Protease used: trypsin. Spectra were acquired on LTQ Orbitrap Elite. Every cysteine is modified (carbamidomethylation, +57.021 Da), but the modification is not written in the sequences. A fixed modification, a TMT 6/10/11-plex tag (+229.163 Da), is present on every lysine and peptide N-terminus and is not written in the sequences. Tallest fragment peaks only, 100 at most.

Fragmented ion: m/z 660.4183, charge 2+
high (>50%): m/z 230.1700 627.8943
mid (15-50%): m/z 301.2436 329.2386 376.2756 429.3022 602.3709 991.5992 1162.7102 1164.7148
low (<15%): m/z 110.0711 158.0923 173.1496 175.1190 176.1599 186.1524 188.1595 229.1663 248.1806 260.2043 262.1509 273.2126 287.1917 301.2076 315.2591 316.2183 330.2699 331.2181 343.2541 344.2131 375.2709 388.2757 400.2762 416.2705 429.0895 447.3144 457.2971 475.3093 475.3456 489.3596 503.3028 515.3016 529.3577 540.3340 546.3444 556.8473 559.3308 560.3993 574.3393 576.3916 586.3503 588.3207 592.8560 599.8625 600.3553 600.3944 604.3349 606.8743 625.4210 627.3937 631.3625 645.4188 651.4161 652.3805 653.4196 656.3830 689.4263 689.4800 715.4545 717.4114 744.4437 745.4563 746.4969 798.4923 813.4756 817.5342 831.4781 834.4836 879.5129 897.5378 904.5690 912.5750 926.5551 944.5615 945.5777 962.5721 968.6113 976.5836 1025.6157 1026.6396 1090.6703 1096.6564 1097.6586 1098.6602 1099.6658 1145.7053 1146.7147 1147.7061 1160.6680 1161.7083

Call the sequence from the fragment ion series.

Precursor at m/z 660.4183 and 2+, hence neutral mass 1318.822 Da.

y series, read from the C-terminus, beginning at water plus a proton (19.018):
y1 376.2756: +357.2578 = K(+229.16)
y2 489.3596: +113.0840 = L/I
y3 576.3916: +87.0320 = S
y4 689.4800: +113.0884 = L/I
y5 746.4969: +57.0169 = G
y6 817.5342: +71.0373 = A
y7 904.5690: +87.0348 = S
y8 991.5992: +87.0302 = S
Remainder from the last y ion to MH+: 328.23 = V with the terminal +229.16

b ladder as read from the N-terminus, with a proton (1.007) as the base:
b1 329.2386: +328.2313 = V with the terminal +229.16
b2 416.2705: +87.0319 = S
b3 503.3028: +87.0323 = S
b4 574.3393: +71.0365 = A
b5 631.3625: +57.0232 = G
b6 744.4437: +113.0812 = L/I
b7 831.4781: +87.0344 = S
b8 944.5615: +113.0834 = L/I
Subtract the last b ion from the whole peptide (MH+, less water): 357.26 = K(+229.16)

The spectrum is assigned to VSSAGLSLK, calculated mass 1318.823 Da. The steps do not tell L from I, so the letters chosen there are not shown by the ladders.

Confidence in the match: 0.99
Peak labels:
230.1700 → tag ion
301.2436 → a1
329.2386 → b1
376.2756 → y1
388.2757 → a2
416.2705 → b2
475.3093 → a3
489.3596 → y2
503.3028 → b3
546.3444 → a4
574.3393 → b4
576.3916 → y3
631.3625 → b5
651.4161 → prec-H2O^2
689.4800 → y4
744.4437 → b6
746.4969 → y5
817.5342 → y6
831.4781 → b7
904.5690 → y7
926.5551 → b8-H2O
944.5615 → b8
991.5992 → y8